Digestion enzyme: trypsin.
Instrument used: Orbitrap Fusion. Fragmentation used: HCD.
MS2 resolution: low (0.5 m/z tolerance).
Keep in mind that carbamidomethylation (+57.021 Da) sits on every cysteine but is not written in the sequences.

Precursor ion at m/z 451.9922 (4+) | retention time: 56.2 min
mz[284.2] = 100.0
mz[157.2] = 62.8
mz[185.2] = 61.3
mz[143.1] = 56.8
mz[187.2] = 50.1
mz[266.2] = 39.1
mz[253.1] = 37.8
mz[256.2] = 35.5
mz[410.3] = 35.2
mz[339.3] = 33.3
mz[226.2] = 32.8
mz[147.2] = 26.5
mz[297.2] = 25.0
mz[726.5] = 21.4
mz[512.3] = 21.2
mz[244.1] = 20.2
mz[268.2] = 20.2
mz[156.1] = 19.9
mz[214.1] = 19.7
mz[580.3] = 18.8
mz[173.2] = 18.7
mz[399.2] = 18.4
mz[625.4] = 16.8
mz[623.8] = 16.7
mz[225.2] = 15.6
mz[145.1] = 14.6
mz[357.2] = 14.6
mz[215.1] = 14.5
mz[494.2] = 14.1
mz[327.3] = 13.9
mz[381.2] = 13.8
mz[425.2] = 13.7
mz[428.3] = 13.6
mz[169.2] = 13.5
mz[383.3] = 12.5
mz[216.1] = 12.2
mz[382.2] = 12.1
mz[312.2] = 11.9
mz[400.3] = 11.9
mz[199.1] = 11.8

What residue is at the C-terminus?
K (lysine).

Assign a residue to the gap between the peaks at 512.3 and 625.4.
Subtraction gives 113.1, which matches the residue mass of leucine or isoleucine (L/I) (113.1).

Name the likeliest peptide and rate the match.
LAAATLNTADHTIIDHK
Chance of being right: 0.99
Other contenders: none found

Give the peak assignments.
y1 = 147.2 | y2 = 284.2 | y3 = 399.2 | y4 = 512.3 | y5 = 625.4 | y6 = 726.5 | b2 = 185.2 | b3 = 256.2 | b4 = 327.3 | b5 = 428.3 | y2-H2O = 266.2 | y3-H2O = 381.2 | b5-H2O = 410.3 | a2 = 157.2